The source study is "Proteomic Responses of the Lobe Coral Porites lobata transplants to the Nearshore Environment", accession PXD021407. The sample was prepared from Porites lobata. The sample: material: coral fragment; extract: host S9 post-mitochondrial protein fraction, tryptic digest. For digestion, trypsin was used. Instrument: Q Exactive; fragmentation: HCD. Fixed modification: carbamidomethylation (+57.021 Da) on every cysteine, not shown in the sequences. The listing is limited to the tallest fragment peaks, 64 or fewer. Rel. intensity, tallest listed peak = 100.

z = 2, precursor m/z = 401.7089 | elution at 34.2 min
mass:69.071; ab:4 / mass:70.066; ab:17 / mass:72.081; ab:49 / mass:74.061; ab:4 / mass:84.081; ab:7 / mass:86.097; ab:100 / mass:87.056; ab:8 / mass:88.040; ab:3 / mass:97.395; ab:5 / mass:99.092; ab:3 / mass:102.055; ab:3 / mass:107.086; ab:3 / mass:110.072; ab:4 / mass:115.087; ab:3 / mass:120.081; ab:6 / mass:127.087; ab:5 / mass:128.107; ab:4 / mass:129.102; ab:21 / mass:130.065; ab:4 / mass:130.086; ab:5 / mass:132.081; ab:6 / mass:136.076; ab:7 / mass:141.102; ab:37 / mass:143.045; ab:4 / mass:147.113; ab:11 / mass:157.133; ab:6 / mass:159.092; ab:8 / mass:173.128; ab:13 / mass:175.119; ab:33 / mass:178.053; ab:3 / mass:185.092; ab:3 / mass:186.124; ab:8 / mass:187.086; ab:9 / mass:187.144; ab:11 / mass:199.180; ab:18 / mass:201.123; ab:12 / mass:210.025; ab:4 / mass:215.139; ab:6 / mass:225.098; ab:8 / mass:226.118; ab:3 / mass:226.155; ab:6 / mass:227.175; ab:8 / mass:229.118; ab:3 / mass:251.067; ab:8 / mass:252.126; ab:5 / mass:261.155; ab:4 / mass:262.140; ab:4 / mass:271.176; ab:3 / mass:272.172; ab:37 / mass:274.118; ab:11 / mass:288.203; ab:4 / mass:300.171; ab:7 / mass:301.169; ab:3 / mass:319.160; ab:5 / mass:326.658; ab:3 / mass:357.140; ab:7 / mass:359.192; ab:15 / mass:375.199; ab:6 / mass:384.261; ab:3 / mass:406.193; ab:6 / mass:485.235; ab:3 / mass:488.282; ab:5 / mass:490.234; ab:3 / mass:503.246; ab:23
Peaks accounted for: y_1 at 147.11; y_2 at 262.14; y_3 at 319.16; y_4 at 406.19; y_5 at 503.25; y_5^2+ at 252.13; b_2 at 300.17; y_1-H2O at 129.10; y_1-NH3 at 130.09; y_5-H2O at 485.24; a_2 at 272.17; PSGD internal at 357.14; imm. P at 70.07; imm. K-NH3 at 84.08; imm. L/I at 86.10; imm. D at 88.04; imm. W at 159.09
Match: IWPSGDK
Est. probability: 95%
Chemical formula: C37H55N9O11
Precursor error: +1.4 ppm
Matched intensity: 42%
Bond coverage: 5 of 6
Species: Porites lobata
Neutral mass: 801.403 Da
Order taken from the database: I1-W2